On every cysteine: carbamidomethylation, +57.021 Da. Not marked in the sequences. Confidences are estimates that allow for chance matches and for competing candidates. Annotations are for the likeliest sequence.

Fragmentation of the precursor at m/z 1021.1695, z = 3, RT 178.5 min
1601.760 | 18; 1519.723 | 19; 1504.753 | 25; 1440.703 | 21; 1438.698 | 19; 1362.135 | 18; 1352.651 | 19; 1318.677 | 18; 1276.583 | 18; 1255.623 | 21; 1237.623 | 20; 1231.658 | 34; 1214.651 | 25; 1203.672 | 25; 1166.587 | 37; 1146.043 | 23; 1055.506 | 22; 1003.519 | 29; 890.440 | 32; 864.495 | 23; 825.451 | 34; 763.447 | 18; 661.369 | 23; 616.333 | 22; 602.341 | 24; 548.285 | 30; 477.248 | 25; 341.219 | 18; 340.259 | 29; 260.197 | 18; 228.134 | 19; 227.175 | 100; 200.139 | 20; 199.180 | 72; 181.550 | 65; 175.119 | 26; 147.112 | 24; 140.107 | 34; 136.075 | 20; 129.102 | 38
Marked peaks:
m/z 129.102: y1-H2O
m/z 136.075: Imm-Y
m/z 147.112: y1
m/z 199.180: a2
m/z 200.139: internal LN-CO
m/z 227.175: b2
m/z 228.134: internal LN
m/z 260.197: y2
m/z 340.259: b3
m/z 477.248: y4
m/z 548.285: y5
m/z 661.369: y6
m/z 890.440: y8
m/z 1003.519: y9
m/z 1166.587: y10
m/z 1237.623: y11
m/z 1438.698: y13
m/z 1601.760: y14
Best candidate: LLLATMESMN(+0.98)GGKLYSNAYLNDLAGCIK (prob. 0.85)
Calculated mass: 3060.4970 Da | Precursor mass error: -3.4 ppm | Bond coverage: 13 of 27 | From protein: Aldehyde dehydrogenase 1A1 (ALDH1A1, P00352) | Protein's organism: Homo sapiens | Neutral mass: 3060.487 Da | Stretches of unproven order: A4-L14, S16-N17, N21-D22, G25-C26

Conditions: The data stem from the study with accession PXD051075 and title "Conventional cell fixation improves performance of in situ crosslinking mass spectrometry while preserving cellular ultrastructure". The study covers Escherichia coli and Homo sapiens. The sample: strain: A549; material: cells; treatment: 4% formaldehyde fixation; dose: 1 mM labeling reagent; time: 30 min labeling; medium: Ham's F-12K with 10% FBS. Digestion of the proteins employed trypsin. MS/MS on Orbitrap Eclipse, fragmentation by HCD.